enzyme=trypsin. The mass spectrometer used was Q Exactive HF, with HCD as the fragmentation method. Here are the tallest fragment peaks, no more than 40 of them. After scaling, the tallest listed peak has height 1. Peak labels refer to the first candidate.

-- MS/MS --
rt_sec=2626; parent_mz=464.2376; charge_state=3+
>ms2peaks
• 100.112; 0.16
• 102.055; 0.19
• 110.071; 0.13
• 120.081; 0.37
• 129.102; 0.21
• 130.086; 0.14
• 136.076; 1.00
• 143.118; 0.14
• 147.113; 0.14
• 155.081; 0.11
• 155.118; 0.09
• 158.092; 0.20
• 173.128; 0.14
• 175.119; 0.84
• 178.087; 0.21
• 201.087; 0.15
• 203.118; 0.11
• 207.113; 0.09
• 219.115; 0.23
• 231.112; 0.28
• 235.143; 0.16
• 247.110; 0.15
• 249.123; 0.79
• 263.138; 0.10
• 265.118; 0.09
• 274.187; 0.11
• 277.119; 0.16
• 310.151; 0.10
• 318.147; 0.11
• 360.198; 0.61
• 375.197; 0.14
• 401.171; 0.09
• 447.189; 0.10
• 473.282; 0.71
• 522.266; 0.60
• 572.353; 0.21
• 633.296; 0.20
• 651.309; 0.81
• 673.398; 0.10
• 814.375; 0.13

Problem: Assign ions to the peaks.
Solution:
y1: 175.119
y3: 360.198
y4: 473.282
y5: 572.353
y6: 673.398
b2: 247.110
b3: 318.147
b4: 447.189
y1-NH3: 158.092
a2: 219.115
imm E: 102.055

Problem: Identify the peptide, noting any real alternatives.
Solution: M(+15.99)VAEAEATVLGQR (high)